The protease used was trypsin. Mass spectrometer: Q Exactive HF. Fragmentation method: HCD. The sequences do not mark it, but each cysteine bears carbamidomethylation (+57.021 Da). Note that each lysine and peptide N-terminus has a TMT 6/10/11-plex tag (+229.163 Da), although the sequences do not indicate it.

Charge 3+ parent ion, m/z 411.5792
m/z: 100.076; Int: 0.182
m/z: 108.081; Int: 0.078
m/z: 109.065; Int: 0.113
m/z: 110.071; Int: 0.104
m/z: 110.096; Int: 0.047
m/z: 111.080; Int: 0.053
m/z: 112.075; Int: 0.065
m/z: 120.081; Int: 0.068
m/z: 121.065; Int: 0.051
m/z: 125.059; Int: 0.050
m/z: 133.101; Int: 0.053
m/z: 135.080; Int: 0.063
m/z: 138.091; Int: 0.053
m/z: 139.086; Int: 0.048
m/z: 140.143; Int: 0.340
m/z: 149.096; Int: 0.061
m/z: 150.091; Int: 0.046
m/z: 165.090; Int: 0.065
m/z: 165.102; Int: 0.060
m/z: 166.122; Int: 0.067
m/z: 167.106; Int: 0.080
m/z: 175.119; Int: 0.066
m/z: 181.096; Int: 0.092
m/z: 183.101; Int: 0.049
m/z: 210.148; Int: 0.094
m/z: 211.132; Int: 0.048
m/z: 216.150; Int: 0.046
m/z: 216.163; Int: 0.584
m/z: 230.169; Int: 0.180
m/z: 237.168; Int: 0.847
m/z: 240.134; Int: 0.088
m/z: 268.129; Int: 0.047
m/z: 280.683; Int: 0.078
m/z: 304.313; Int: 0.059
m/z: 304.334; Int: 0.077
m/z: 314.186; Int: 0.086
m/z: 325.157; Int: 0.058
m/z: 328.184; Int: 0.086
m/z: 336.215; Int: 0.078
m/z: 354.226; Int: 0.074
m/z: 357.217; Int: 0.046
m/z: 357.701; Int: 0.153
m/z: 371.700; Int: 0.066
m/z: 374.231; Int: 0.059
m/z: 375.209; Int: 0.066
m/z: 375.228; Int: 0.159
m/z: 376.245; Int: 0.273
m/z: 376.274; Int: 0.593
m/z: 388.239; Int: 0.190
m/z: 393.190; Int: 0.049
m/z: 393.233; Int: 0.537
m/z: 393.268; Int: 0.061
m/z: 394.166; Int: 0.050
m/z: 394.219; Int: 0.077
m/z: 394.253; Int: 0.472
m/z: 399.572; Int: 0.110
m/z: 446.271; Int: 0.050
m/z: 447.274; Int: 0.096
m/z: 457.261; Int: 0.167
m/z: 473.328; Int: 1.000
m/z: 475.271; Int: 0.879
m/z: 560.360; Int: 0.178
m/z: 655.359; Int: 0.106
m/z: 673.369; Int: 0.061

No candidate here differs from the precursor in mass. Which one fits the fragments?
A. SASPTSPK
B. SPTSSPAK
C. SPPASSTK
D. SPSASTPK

Option: A; peptide: SASPTSPK.

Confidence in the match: good
Marked peaks:
230.169	whole tag
237.168	y2^2
280.683	y3^2
376.274	y1
388.239	b2
447.274	a3
457.261	b3-H2O
473.328	y2
475.271	b3
560.360	y3
655.359	b5-H2O
673.369	b5